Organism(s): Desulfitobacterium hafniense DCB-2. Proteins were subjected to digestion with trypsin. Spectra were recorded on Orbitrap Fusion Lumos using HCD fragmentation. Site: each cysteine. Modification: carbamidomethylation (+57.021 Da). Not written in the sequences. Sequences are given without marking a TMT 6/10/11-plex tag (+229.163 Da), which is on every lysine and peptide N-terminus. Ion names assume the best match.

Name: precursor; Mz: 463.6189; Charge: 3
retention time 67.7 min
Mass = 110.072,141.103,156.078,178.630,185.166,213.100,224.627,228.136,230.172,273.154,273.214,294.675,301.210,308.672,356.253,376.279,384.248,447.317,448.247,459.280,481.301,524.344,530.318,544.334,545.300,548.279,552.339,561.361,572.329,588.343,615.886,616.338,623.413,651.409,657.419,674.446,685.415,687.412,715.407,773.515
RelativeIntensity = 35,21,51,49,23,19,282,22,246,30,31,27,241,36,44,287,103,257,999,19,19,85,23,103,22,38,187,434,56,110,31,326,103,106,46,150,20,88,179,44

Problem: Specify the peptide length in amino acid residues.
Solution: 9 residues long.

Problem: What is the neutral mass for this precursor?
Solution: The m/z less the proton mass (1.00728), all multiplied by 3, is 1387.835 Da.

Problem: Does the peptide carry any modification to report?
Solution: Yes, it bears oxidation on M2.

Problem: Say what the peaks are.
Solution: 448.247 [b2], 561.361 [y3], 616.338 [b4], 376.279 [y1], 447.317 [y2], 230.172 [cleaved tag], 301.210 [b1], 552.339 [b4-CH4SO], 715.407 [b5], 674.446 [y4], 588.343 [a4], 651.409 [b5-CH4SO], 384.248 [b2-CH4SO], 544.334 [y3-NH3], 687.412 [a5], 657.419 [y4-NH3], 773.515 [y5], 273.214 [a1], 545.300 [b3], 228.136 [int(IN)], 481.301 [b3-CH4SO]

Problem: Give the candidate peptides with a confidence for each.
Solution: AM(ox)PAVINAK - 0.99

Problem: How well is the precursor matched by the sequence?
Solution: m/z calculated: 463.6160. Resulting error: +6.2 ppm.

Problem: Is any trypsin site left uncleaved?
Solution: The peptide contains none.

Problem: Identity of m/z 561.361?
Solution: The ion at m/z 561.361 is y3, corresponding to the last 3 residues (NAK), charge 1+.

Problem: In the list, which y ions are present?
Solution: y1, y2, y3, y4 and y5.